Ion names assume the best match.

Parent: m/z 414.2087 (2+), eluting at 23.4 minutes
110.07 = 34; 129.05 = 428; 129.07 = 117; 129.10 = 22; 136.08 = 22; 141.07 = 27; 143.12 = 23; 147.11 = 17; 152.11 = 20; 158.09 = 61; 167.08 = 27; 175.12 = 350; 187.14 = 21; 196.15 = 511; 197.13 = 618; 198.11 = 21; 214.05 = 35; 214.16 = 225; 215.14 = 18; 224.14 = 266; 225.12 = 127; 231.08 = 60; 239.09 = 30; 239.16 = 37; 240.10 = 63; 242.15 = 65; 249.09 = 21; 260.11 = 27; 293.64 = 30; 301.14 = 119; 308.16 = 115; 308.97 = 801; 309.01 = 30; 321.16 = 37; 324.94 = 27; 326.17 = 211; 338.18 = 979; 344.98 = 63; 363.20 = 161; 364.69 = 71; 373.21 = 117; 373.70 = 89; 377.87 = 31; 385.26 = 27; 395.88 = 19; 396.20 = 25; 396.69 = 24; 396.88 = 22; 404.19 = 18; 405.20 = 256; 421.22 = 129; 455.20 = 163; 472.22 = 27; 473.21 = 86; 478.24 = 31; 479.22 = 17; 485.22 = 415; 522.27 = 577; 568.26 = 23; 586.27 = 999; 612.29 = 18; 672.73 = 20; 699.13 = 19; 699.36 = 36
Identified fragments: 175.12: y1 +R, 338.18: y2 +Y, 485.22: y3 +M[Oxidation], 586.27: y4 +T, 293.64: y4++, 699.36: y5 +L, 242.15: b2 +QL, 158.09: y1-NH3, 321.16: y2-NH3, 421.22: y3-CH4SO, 522.27: y4-CH4SO, 568.26: y4-H2O, 224.14: b2-H2O, 225.12: b2-NH3, 326.17: b3-NH3, 472.22: b4-H2O, 473.21: b4-NH3, 214.16: a2, 405.20: precursor-H2O++, 187.14: internal LT-CO, 197.13: internal LT-H2O, 215.14: internal LT, 231.08: internal TM[Oxidation]-H2O, 249.09: internal TM[Oxidation], 136.08: Imm-Y
Peptide call: QLTM[Oxidation]YR
Assignment confidence: almost certain
Precursor error: +2.6 ppm
Matched intensity: 62%
Residues the ladder does not order: none

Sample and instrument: The sample originates from Homo sapiens. Protein cleavage by trypsin. Fragment ions were generated by HCD.